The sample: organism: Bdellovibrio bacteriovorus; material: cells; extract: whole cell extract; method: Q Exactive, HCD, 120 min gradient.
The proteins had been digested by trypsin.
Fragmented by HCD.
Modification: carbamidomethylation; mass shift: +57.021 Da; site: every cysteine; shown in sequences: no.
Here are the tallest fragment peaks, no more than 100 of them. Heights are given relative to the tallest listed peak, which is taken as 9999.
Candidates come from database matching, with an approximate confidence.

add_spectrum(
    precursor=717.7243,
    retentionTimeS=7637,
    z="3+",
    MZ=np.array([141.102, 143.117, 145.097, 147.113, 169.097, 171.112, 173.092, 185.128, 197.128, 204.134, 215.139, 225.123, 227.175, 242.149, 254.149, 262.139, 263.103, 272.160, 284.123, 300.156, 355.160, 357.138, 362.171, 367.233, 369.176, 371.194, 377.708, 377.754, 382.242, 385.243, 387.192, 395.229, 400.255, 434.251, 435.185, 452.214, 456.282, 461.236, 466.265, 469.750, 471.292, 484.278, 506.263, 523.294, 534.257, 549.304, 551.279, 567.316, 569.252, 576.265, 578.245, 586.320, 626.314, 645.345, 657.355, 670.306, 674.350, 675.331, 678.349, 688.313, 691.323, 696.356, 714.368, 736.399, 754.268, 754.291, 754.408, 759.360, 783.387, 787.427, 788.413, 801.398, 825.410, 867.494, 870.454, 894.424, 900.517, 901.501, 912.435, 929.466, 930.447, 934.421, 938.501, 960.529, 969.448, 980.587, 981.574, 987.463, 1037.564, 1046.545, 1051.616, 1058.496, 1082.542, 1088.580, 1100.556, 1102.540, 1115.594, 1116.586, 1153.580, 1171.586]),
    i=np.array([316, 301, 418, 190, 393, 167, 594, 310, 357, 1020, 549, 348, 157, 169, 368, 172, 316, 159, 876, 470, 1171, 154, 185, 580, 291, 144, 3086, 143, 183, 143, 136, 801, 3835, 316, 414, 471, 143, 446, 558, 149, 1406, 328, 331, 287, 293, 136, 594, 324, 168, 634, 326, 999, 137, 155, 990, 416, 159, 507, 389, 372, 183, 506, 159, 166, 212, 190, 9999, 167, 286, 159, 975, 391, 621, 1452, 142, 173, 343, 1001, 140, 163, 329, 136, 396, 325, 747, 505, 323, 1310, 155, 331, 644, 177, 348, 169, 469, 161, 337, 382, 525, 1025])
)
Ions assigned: 147.113 [y1], 204.134 [y2], 400.255 [y4], 471.292 [y5], 586.320 [y6], 657.355 [y7], 754.408 [y8], 377.708 [y8++], 867.494 [y9], 434.251 [y9++], 980.587 [y10], 1051.616 [y11], 300.156 [b3], 484.278 [b5], 714.368 [b7], 801.398 [b8], 930.447 [b9], 987.463 [b10], 1100.556 [b11], 1171.586 [b12], 382.242 [y4-H2O], 736.399 [y8-H2O], 225.123 [b2-H2O], 395.229 [b4-H2O], 466.265 [b5-H2O], 567.316 [b6-H2O], 696.356 [b7-H2O], 783.387 [b8-H2O], 912.435 [b9-H2O], 969.448 [b10-H2O], 1082.542 [b11-H2O], 1153.580 [b12-H2O], 215.139 [a2], 272.160 [a3], 456.282 [a5], 141.102 [internal PA-CO], 143.117 [internal LG-CO], 145.097 [internal AT-CO], 169.097 [internal PA], 171.112 [internal LG], 173.092 [internal AT], 185.128 [internal LA], 197.128 [internal PV], 227.175 [internal IL], 242.149 [internal GLA], 254.149 [internal PVG], 284.123 [internal PAD], 355.160 [internal PADA], 371.194 [internal EGIA], 452.214 [internal PADAP], 551.279 [internal PADAPV]
Ranked matches:
#1 ELGLATESEGIAILPADAPVGK 0.99
Chemical formula: C95H159N23O33
Calculated monoisotopic mass: 2150.1471 Da
Matched intensity: 74%
Backbone bonds with an ion: 16 of 21
Source protein: Phenylalanine--tRNA ligase beta subunit (pheT, Q6MMJ1)
Organism: Bdellovibrio bacteriovorus
Order not fixed by the main ion series: E1-G3, L4-A5, T6-E7, P19-V20